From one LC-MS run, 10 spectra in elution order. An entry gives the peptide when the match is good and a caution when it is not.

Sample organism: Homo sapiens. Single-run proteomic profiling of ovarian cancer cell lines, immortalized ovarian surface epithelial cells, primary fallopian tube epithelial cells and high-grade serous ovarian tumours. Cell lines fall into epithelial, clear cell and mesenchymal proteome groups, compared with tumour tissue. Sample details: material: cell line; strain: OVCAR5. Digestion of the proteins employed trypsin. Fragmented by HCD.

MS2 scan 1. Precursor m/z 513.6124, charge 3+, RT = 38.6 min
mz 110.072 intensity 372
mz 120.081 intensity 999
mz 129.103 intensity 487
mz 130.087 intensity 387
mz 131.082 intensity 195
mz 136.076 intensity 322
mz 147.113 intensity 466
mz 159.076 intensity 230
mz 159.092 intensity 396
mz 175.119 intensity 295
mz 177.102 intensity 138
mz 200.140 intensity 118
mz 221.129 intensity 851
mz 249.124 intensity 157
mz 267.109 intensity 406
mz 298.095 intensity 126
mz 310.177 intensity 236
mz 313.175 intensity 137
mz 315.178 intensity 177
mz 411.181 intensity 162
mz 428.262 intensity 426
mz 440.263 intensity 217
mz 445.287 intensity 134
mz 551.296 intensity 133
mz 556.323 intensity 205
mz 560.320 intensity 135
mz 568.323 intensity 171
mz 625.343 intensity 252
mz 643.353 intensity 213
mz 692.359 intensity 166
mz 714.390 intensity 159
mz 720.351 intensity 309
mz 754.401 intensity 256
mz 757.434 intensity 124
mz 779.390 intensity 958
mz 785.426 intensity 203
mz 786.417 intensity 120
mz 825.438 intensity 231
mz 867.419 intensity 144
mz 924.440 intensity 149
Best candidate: RSALQSAAWQGHVK
Match probability: 99%
Close rivals: nothing close
Formula: C67H107N23O19; Error: +2.6 ppm; From protein: Ankyrin repeat domain-containing protein 50 (ANKRD50, Q9ULJ7); Species: Homo sapiens
Fragment ions: 110.072 = immonium H | 129.103 = y1-H2O | 130.087 = y1-NH3 | 147.113 = y1 | 159.092 = immonium W | 313.175 = b6-H2O++ | 315.178 = b3 | 428.262 = b4 | 440.263 = y4 | 551.296 = y5-NH3 | 556.323 = b5 | 568.323 = y5 | 625.343 = b6-H2O | 643.353 = b6 | 714.390 = b7 | 754.401 = y6 | 757.434 = a8 | 785.426 = b8 | 825.438 = y7

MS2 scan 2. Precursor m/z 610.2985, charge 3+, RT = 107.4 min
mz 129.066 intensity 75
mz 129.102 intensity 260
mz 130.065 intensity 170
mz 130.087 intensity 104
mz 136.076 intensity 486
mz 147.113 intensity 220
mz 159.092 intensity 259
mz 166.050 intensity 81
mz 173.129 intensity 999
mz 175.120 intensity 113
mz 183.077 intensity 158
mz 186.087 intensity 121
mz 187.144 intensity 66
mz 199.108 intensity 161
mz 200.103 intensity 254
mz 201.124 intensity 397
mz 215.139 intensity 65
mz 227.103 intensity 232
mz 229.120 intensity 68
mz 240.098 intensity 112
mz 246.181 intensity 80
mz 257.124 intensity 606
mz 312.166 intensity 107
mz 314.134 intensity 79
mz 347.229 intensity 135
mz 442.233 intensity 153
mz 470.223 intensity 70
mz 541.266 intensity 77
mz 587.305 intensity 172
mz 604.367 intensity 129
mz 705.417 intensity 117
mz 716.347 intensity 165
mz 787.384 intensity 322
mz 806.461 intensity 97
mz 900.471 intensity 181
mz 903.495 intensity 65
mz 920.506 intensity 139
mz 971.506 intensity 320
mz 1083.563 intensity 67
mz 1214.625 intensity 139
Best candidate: AQGMPESGVALAEGFHAR selected as M+1
Match probability: 90%
Close rivals: nothing close
Formula: C78H122N24O25S; From protein: Mitofusin-1 (MFN1, Q8IWA4); Species: Homo sapiens
Fragment ions: 175.120 = y1 | 183.077 = b2-NH3 | 200.103 = b2 | 240.098 = b3-NH3 | 257.124 = b3 | 314.134 = int. PES | 470.223 = int. PESGV | 587.305 = y5 | 716.347 = y6 | 787.384 = y7 | 900.471 = y8 | 971.506 = y9 | 1214.625 = y12

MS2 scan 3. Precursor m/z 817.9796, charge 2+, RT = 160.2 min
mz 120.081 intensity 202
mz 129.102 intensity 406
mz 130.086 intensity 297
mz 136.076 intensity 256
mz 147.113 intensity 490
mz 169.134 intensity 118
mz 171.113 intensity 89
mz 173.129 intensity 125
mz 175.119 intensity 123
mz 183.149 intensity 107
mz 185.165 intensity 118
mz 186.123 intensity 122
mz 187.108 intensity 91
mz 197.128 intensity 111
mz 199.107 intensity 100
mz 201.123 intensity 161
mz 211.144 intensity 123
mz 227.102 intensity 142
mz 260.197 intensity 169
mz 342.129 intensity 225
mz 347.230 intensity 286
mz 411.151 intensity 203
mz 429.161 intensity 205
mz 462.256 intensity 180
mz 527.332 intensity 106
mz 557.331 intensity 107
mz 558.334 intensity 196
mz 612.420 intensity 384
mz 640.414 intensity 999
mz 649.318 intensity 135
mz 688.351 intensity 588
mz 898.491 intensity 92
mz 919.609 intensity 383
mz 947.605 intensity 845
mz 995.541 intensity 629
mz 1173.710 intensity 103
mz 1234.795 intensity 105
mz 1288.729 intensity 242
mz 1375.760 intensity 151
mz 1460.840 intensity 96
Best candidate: RSILGLPPLPEDSIK
Match probability: 99%
Close rivals: nothing close
Formula: C74H127N19O22; Error: +2.7 ppm; From protein: Striatin-interacting protein 1 (STRIP1, Q5VSL9); Species: Homo sapiens
Fragment ions: 129.102 = y1-H2O | 130.086 = y1-NH3 | 147.113 = y1 | 171.113 = int. LG | 173.129 = int. SI-CO | 183.149 = int. LP-CO | 199.107 = int. PE-CO | 201.123 = int. SI | 211.144 = int. LP | 227.102 = int. PE | 260.197 = y2 | 342.129 = int. PED | 347.230 = y3 | 429.161 = int. PEDS | 462.256 = y4 | 527.332 = b5 | 612.420 = a6 | 640.414 = b6 | 649.318 = int. PPLPED | 688.351 = y6 | 898.491 = y8 | 919.609 = a9 | 947.605 = b9 | 995.541 = y9 | 1173.710 = b11 | 1288.729 = b12 | 1375.760 = b13 | 1460.840 = y14-H2O

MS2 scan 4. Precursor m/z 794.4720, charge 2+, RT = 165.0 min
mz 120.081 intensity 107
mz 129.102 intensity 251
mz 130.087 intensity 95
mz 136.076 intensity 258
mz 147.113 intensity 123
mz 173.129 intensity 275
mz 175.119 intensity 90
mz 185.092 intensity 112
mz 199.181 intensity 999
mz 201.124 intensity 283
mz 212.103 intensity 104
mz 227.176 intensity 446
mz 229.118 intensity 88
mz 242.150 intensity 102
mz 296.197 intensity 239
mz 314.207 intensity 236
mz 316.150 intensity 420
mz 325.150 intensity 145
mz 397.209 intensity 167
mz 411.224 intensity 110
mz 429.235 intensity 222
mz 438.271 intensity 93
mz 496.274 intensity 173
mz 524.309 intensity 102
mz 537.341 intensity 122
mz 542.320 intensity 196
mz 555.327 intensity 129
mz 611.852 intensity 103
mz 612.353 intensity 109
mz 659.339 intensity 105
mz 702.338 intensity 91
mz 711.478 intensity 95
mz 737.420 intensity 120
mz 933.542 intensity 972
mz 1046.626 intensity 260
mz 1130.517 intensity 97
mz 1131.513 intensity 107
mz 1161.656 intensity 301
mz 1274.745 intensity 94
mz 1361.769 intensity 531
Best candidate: IISLDLPVAEVYKK
Match probability: 99%
Close rivals: nothing close
Formula: C75H126N16O21; Error: +0.7 ppm; From protein: E3 ubiquitin-protein ligase UBR4 (UBR4, Q5T4S7); Species: Homo sapiens
Fragment ions: 129.102 = y1-H2O | 130.087 = y1-NH3 | 136.076 = immonium Y | 147.113 = y1 | 173.129 = int. IS-CO | 199.181 = a2 | 201.124 = int. IS | 227.176 = b2 | 229.118 = int. LD | 296.197 = b3-H2O | 314.207 = b3 | 316.150 = int. SLD | 397.209 = int. PVAE | 429.235 = int. ISLD | 438.271 = y3 | 496.274 = int. PVAEV | 524.309 = b5-H2O | 537.341 = y4 | 542.320 = b5 | 659.339 = int. PVAEVY | 737.420 = y6 | 933.542 = y8 | 1046.626 = y9 | 1161.656 = y10 | 1274.745 = y11 | 1361.769 = y12

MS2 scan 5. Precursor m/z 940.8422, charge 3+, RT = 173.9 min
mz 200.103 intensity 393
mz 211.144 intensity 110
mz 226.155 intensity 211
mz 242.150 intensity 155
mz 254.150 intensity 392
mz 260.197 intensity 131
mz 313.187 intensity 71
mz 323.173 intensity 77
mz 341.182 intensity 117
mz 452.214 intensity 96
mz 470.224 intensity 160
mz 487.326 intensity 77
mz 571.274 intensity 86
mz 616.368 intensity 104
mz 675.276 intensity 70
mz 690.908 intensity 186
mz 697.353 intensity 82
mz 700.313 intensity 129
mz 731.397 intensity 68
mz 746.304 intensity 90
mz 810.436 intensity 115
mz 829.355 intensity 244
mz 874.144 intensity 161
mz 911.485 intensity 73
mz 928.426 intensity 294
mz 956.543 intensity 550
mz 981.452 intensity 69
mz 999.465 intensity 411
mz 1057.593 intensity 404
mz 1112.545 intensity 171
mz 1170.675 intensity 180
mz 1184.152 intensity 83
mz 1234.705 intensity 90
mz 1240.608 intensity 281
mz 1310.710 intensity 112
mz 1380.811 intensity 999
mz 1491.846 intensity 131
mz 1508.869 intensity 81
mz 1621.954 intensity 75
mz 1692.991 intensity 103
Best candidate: AQPGVSETEEVALQPLLTPKDEVQLK selected as M+1
Match probability: 90%
Close rivals: nothing close
Formula: C124H207N31O43; From protein: Palmitoyltransferase ZDHHC5 (ZDHHC5, Q9C0B5); Species: Homo sapiens
Fragment ions: 200.103 = b2 | 211.144 = int. PL | 226.155 = int. PK | 242.150 = int. LQ | 254.150 = int. PGV | 260.197 = y2 | 313.187 = int. ALQ | 341.182 = int. PKD | 470.224 = int. PKDE | 487.326 = y4 | 571.274 = int. PGVSET | 616.368 = y5 | 690.908 = y12++ | 697.353 = int. PKDEVQ | 731.397 = y6 | 874.144 = y24+++ | 956.543 = y8 | 1057.593 = y9 | 1170.675 = y10 | 1310.710 = y24++ | 1380.811 = y12 | 1491.846 = y13-NH3 | 1508.869 = y13 | 1621.954 = y14 | 1692.991 = y15

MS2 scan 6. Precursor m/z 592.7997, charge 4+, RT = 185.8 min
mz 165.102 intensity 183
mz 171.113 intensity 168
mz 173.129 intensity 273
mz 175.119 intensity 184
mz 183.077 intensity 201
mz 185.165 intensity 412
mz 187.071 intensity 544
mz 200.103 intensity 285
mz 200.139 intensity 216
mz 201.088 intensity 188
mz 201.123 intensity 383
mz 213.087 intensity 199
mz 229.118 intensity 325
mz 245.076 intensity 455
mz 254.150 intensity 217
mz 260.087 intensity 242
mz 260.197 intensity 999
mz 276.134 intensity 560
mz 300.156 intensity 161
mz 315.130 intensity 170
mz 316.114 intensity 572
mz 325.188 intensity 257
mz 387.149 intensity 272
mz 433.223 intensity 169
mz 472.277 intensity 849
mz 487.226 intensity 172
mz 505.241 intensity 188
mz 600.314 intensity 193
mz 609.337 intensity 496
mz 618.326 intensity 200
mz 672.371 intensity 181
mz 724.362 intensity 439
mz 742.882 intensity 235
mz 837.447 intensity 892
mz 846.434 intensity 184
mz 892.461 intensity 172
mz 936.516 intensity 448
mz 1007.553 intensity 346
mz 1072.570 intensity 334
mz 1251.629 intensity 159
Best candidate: AAFQSLLDAQADEAVLDHPDLK selected as M+1
Match probability: 55%
Close rivals: AAFQSLLDAQ[+0.9840]ADEAVLDHPDLK [35%]
From protein: COMM domain-containing protein 3 (COMMD3, Q9UBI1); Species: Homo sapiens
Fragment ions (first sequence): 171.113 = int. AV | 173.129 = int. SL-CO | 183.077 = int. EA-H2O | 187.071 = int. DA | 200.103 = int. AQ | 201.088 = int. EA | 201.123 = int. SL | 213.087 = int. PD | 229.118 = int. LD | 245.076 = int. DE | 260.197 = y2 | 276.134 = int. FQ | 300.156 = int. LDA | 315.130 = int. DAQ | 316.114 = int. ADE | 387.149 = int. ADEA | 472.277 = y4 | 487.226 = b5-H2O | 505.241 = b5 | 600.314 = b6-H2O | 609.337 = y5 | 618.326 = b6 | 724.362 = y6 | 837.447 = y7 | 846.434 = b8 | 936.516 = y8 | 1007.553 = y9 | 1251.629 = y11

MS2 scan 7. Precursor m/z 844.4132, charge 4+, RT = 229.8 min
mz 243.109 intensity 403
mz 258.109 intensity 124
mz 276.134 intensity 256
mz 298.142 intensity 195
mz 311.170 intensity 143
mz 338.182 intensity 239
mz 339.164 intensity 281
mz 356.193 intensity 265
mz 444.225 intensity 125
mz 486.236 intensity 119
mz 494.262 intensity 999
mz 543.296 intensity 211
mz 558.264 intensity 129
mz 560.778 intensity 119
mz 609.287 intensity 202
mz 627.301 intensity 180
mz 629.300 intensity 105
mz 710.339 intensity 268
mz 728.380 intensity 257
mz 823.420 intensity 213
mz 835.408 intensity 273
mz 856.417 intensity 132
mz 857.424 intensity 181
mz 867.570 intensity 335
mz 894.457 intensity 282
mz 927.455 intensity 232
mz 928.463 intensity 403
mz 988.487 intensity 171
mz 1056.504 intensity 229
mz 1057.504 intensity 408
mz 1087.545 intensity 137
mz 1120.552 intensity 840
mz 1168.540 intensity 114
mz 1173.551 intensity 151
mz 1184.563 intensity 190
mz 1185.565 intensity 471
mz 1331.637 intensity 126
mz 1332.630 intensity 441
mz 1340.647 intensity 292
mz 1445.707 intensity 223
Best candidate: GQPFGAAVSTAGEVVFQTGMVGYPEALTDPSYK
Match probability: 90%
Close rivals: nothing close
Formula: C152H228N36O49S; Error: +1.8 ppm; From protein: Multifunctional protein CAD (CAD, P27708); Species: Homo sapiens
Fragment ions: 258.109 = int. AGE | 276.134 = int. FQ | 298.142 = int. PEA | 444.225 = int. PFGAA | 494.262 = y4 | 543.296 = int. PFGAAV | 558.264 = b6 | 560.778 = y10++ | 609.287 = y5 | 627.301 = int. PEALTD | 629.300 = b7 | 710.339 = y6 | 728.380 = b8 | 823.420 = y7 | 894.457 = y8 | 1120.552 = y10 | 1173.551 = b13 | 1185.565 = y22-H2O++ | 1340.647 = y12

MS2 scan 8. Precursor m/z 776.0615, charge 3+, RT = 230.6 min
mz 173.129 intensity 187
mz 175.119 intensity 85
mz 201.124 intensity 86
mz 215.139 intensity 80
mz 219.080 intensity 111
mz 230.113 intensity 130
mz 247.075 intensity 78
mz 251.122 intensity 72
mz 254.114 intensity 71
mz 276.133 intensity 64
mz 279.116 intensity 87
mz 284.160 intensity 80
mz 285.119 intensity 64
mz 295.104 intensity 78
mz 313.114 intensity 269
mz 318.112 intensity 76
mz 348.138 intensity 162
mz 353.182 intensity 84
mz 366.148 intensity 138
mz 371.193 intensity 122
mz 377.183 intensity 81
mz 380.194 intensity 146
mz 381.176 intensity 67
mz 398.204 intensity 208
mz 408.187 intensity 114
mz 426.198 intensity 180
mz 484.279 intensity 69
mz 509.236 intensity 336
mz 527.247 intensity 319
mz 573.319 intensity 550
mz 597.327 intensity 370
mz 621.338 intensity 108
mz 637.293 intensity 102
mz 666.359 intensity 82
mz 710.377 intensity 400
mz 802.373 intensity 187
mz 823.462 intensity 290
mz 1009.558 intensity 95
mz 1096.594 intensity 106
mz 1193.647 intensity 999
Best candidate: [-17.0265]-QNSLTQFMSIPSSVIHPAMVR
Match probability: 99%
Close rivals: nothing close
Formula: C102H164N28O30S2; Error: +0.7 ppm; From protein: Translation initiation factor eIF2B subunit delta (EIF2B4, Q9UI10); Species: Homo sapiens
Fragment ions: 173.129 = int. SL-CO | 175.119 = y1 | 201.124 = int. SL | 215.139 = int. LT | 219.080 = int. MS | 230.113 = int. TQ | 251.122 = int. FM-CO | 276.133 = int. QF | 279.116 = int. FM | 285.119 = a3 | 295.104 = b3-H2O | 313.114 = b3 | 348.138 = int. FMS-H2O | 366.148 = int. FMS | 371.193 = int. PSSV | 377.183 = int. TQF | 398.204 = a4 | 408.187 = b4-H2O | 426.198 = b4 | 484.279 = int. PSSVI | 509.236 = b5-H2O | 527.247 = b5 | 573.319 = y5 | 597.327 = y11++ | 621.338 = int. PSSVIH | 637.293 = b6-H2O | 710.377 = y6 | 802.373 = b7 | 823.462 = y7 | 1009.558 = y9 | 1096.594 = y10 | 1193.647 = y11

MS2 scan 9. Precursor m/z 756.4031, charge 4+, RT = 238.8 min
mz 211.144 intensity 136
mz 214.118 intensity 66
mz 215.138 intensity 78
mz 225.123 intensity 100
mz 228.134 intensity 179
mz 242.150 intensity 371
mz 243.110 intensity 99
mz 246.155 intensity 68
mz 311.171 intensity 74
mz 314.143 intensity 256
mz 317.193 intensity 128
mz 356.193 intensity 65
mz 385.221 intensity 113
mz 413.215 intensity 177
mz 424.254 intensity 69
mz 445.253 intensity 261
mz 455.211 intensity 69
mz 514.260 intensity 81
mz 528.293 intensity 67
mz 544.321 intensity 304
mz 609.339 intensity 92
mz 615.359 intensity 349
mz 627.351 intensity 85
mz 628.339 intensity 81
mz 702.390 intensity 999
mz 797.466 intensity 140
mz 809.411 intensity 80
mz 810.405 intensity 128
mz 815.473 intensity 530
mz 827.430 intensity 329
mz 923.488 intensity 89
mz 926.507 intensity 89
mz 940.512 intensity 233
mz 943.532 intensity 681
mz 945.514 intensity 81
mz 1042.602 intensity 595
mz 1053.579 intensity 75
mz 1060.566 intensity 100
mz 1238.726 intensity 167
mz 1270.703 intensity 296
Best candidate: AQNVTLEAILQNATSDN[+0.9840]PVVQLSAVQAAR
Match probability: 40%
Close rivals: AQNVTLEAILQN[+0.9840]ATSDNPVVQLSAVQAAR [35%]; AQNVTLEAILQ[+0.9840]NATSDNPVVQLSAVQAAR [15%]; AQNVTLEAILQNATSDNPVVQLSAVQAAR selected as M+1 [5%]
From protein: Importin subunit alpha-4 (KPNA3, O00505); Species: Homo sapiens
Fragment ions (first sequence): 214.118 = int. NV | 215.138 = int. TL | 228.134 = int. VQ | 242.150 = int. LQ | 243.110 = int. QN | 246.155 = y2 | 314.143 = b3 | 317.193 = y3 | 356.193 = int. LQN | 385.221 = a4 | 413.215 = b4 | 424.254 = int. PVVQ | 445.253 = y4 | 514.260 = b5 | 544.321 = y5 | 609.339 = b6-H2O | 615.359 = y6 | 627.351 = b6 | 702.390 = y7 | 797.466 = y8-H2O | 809.411 = b8-H2O | 810.405 = b8-NH3 | 815.473 = y8 | 827.430 = b8 | 923.488 = b9-NH3 | 926.507 = y9-NH3 | 940.512 = b9 | 943.532 = y9 | 1042.602 = y10 | 1238.726 = y12

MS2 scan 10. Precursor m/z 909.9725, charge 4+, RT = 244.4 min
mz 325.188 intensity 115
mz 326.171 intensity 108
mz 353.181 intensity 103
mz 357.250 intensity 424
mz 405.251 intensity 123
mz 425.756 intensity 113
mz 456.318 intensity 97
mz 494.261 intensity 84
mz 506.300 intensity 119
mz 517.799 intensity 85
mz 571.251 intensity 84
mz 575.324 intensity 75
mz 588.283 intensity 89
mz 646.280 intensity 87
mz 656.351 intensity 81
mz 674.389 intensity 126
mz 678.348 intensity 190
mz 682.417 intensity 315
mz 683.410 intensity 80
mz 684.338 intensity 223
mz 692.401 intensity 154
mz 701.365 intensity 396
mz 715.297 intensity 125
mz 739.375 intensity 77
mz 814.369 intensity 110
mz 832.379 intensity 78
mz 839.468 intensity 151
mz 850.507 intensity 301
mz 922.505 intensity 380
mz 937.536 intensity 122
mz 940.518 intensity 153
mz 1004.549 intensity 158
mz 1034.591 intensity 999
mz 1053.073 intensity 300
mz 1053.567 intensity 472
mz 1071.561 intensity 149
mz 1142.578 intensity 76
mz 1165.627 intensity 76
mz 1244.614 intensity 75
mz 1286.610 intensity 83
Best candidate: AASLMNIPSTSSWSVPPPLTSVFTMPSPAPEVPLK
Match probability: 90%
Close rivals: nothing close
Formula: C166H262N38O49S2; Error: -0.3 ppm; From protein: Nuclear pore complex protein Nup98-Nup96 (NUP98, P52948); Species: Homo sapiens
Fragment ions: 325.188 = b4-H2O | 326.171 = int. PEV | 353.181 = int. PSPA | 357.250 = y3 | 405.251 = int. PPPL | 425.756 = y8++ | 456.318 = y4 | 494.261 = int. PAPEV | 506.300 = int. PPPLT | 517.799 = y10++ | 571.251 = b6-NH3 | 588.283 = b6 | 646.280 = int. PSTSSW | 682.417 = y6 | 684.338 = b7-NH3 | 701.365 = b7 | 850.507 = y8 | 937.536 = y9 | 1004.549 = y19++ | 1034.591 = y10 | 1053.073 = y20++ | 1053.567 = y20++ 13C | 1165.627 = y11